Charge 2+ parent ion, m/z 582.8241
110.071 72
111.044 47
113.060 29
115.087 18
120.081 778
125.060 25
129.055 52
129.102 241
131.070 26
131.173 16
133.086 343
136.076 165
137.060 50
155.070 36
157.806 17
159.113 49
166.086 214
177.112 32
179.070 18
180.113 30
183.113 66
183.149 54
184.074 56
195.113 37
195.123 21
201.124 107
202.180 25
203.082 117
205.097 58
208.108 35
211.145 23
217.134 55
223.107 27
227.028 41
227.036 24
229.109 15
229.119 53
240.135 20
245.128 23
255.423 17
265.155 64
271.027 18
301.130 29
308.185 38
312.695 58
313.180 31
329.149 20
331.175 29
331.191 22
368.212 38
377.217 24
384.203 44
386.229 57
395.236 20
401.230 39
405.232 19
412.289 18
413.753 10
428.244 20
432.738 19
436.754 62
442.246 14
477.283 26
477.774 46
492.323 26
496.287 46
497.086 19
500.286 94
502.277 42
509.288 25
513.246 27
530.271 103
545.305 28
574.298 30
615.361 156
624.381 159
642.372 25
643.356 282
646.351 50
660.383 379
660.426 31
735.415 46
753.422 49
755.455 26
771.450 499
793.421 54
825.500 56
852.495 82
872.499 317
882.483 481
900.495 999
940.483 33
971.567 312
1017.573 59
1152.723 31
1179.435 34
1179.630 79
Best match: FPRELKEVF (99%)
Modified residues: none
Calculated monoisotopic mass: 1163.6339 Da
Bonds covered: 8 of 8
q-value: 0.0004
Precursor neutral mass: 1163.634 Da
Order not fixed by the main ion series: none
Assigned peaks: 120.081 [imm F], 166.086 [y1], 201.124 [int. EV-CO], 217.134 [a2], 229.119 [int. EV], 245.128 [b2], 265.155 [y2], 313.180 [b5-H2O^2+], 384.203 [b3-NH3], 386.229 [b6^2+], 401.230 [b3], 496.287 [int. PREL], 500.286 [b8^2+], 502.277 [a4], 509.288 [y8^2+], 513.246 [b4-NH3], 530.271 [b4], 615.361 [a5], 624.381 [int. PRELK], 643.356 [b5], 753.422 [int. PRELKE], 771.450 [b6], 872.499 [a7], 882.483 [b7-H2O], 900.495 [b7], 1017.573 [y8]

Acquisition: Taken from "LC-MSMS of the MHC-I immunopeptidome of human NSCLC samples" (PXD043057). Organism of origin: Homo sapiens. Sample conditions: material: lung tumor tissue; clinical group: non-small cell lung carcinoma; extract: MHC class I immunoprecipitation (W6/32), eluted peptides. Digestion enzyme: none used. The experiment used orbitrap as its mass spectrometer.